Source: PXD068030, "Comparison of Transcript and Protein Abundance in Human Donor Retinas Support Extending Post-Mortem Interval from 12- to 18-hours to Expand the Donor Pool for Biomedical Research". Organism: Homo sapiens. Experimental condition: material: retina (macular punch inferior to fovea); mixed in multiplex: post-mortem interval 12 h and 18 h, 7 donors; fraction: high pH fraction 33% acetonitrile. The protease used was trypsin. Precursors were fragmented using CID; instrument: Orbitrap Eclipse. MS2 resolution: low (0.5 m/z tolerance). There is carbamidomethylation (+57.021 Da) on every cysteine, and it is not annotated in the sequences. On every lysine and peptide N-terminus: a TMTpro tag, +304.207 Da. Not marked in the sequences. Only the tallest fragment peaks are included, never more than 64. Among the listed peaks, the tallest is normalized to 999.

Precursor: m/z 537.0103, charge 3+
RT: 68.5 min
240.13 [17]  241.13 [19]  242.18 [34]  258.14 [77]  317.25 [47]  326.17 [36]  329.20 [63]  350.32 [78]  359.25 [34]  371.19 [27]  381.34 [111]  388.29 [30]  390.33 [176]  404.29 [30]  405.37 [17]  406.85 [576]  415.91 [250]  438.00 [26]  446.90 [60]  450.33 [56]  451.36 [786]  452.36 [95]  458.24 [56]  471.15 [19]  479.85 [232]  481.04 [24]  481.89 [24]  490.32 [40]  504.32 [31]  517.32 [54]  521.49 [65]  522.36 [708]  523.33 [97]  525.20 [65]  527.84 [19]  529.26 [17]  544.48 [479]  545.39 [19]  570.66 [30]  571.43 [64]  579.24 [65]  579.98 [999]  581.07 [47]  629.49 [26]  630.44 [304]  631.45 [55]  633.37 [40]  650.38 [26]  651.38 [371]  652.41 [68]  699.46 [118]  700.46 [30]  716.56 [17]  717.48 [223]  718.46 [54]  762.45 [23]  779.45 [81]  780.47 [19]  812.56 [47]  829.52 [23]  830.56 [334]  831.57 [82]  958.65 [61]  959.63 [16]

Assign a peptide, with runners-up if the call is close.
VLISLQEAK (0.99)

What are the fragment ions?
326.17 (y3++), 359.25 (b4++), 381.34 (y4-H2O++), 390.33 (y4++), 404.29 (b1), 406.85 (b5-H2O++), 415.91 (b5++), 446.90 (y5++), 451.36 (y1), 452.36 (y1 M+1), 479.85 (b6++), 490.32 (y6++), 504.32 (y2-H2O), 517.32 (b2), 522.36 (y2), 523.33 (y2 M+1), 544.48 (b7++), 579.98 (b8++), 630.44 (b3), 631.45 (b3 M+1), 633.37 (y3-H2O), 651.38 (y3), 652.41 (y3 M+1), 699.46 (b4-H2O), 700.46 (b4-H2O M+1), 717.48 (b4), 718.46 (b4 M+1), 762.45 (y4-NH3), 779.45 (y4), 780.47 (y4 M+1), 812.56 (b5-H2O), 830.56 (b5), 831.57 (b5 M+1), 958.65 (b6), 959.63 (b6 M+1)

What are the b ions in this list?
b1, b2, b3, b4, b5, b6, b7 and b8.

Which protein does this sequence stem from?
Complement C3 (C3, P01024), residues 1147 to 1155.